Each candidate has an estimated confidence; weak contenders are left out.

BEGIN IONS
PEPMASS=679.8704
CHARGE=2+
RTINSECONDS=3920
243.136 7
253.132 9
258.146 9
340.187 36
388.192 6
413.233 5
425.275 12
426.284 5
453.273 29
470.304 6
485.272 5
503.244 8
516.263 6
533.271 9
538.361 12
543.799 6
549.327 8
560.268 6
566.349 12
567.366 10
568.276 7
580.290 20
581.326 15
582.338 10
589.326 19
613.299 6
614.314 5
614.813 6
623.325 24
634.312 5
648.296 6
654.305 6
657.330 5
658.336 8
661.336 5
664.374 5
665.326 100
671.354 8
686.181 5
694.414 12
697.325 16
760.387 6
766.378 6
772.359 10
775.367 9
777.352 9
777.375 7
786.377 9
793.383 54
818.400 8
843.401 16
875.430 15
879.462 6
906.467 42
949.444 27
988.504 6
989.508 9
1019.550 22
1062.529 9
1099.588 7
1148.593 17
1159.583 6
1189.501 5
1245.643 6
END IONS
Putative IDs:
- LPELLQPYTER	firm
Error: +1.5 ppm | Matched intensity: 55% | Cleavages seen: 7 of 10 | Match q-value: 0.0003 | Protein: Bifunctional coenzyme A synthase (COASY, Q13057) | Protein positions: 237-247 | Organism: Homo sapiens
Ion assignments: 665.326 is y5; 793.383 is y6; 906.467 is y7; 340.187 is b3; 453.273 is b4; 623.325 is y10++; 1019.550 is y8; 1148.593 is y9; 581.326 is int PELLQ; 425.275 is a4; 538.361 is a5; 694.414 is b6; 566.349 is b5; 775.367 is y6-H2O; 671.354 is precursor-NH3++; 568.276 is y4; 243.136 is int EL; 388.192 is y6-H2O++; 648.296 is y5-NH3; 1245.643 is y10; 614.813 is y10-NH3++; 614.314 is y10-H2O++

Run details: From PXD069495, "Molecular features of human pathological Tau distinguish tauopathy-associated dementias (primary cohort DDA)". The specimen is from Homo sapiens. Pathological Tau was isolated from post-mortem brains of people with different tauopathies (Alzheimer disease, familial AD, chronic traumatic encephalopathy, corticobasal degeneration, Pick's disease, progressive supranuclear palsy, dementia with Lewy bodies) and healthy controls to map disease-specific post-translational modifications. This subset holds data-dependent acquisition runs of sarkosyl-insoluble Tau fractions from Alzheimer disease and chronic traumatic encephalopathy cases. Sample details: material: cerebral cortex; clinical group: Alzheimer disease; extract: sarkosyl-insoluble fraction. The proteins underwent trypsin digestion. Mass spectrometer used: timsTOF Pro.